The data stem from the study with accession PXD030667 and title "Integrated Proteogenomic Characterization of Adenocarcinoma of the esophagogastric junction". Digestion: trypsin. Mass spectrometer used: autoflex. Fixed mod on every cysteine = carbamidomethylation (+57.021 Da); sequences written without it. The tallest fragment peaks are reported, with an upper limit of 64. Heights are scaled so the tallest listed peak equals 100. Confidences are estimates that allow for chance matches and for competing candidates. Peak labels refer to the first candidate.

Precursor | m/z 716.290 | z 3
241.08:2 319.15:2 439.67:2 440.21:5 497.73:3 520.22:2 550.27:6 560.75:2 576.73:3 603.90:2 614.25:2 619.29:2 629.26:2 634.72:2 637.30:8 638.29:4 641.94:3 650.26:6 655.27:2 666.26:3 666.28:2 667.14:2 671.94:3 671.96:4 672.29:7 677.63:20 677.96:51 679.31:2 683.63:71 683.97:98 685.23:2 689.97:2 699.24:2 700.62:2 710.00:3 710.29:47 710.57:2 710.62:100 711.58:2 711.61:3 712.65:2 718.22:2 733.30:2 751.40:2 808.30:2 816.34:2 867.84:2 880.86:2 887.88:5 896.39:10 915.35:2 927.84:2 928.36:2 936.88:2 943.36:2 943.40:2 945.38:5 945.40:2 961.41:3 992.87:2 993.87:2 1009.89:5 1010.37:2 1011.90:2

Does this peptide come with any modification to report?
Yes, namely phosphorylation on S9.

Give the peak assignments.
m/z 550.27: y4
m/z 637.30: y5 +S
m/z 319.15: y5(2+)
m/z 440.21: y7(2+) +EI
m/z 497.73: y8(2+) +D
m/z 816.34: y13(2+)
m/z 880.86: y14(2+) +E
m/z 945.38: y15(2+) +E
m/z 1009.89: y16(2+) +E
m/z 672.29: b5
m/z 634.72: b10(2+)
m/z 699.24: b11(2+) +E
m/z 867.84: b14(2+) +ISH
m/z 619.29: y5-H2O
m/z 560.75: y10-H3PO4(2+)
m/z 896.39: y15-H3PO4(2+)
m/z 936.88: y15-NH3(2+)
m/z 241.08: b2-NH3
m/z 655.27: b5-NH3
m/z 650.26: b11-H3PO4(2+)
m/z 927.84: b15-NH3(2+)
m/z 683.63: parent-H3PO4(3+)
m/z 710.29: parent-H2O(3+)
m/z 710.62: parent-NH3(3+)
m/z 683.97: parent-H3PO4(3+) 13C

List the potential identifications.
QEEEREQGS[+79.9663]DEISHHEK
Conf.: 99%